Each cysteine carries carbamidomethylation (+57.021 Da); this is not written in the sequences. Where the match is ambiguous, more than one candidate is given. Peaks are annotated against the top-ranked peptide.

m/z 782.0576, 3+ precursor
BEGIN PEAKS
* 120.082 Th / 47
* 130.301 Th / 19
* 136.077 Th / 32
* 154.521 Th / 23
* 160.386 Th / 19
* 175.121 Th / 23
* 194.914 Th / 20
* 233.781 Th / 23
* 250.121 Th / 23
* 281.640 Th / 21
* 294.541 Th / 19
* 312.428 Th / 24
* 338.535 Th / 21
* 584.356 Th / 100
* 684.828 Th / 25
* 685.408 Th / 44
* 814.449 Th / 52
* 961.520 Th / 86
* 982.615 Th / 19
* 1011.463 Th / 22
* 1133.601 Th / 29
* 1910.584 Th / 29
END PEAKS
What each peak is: {"175.121": "y1 +R", "584.356": "y5", "685.408": "y6 +T", "814.449": "y7 +E", "961.520": "y8 +F", "1133.601": "y10 +TA", "1011.463": "b9", "250.121": "a2", "120.082": "immonium F", "136.077": "immonium Y"}
Assignment: NYLEHAGPELSTAFETPALQR (0.90)
Chemical formula: C104H158N28O34
Monoisotopic mass: 2343.1495 Da
Precursor error: +0.6 ppm
Matched intensity: 64%
Cleavages seen: 7 of 20

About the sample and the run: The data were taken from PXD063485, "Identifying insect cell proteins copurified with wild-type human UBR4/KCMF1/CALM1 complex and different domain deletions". Sample species: Trichoplusia ni. Sample details: strain: High Five cells; material: purified recombinant human UBR4/KCMF1/CALM1 complex with copurified insect proteins; extract: HisTrap affinity and size-exclusion purification. The peptides come from proteins digested with trypsin. Fragment spectra were generated by HCD and measured on Orbitrap Exploris 480.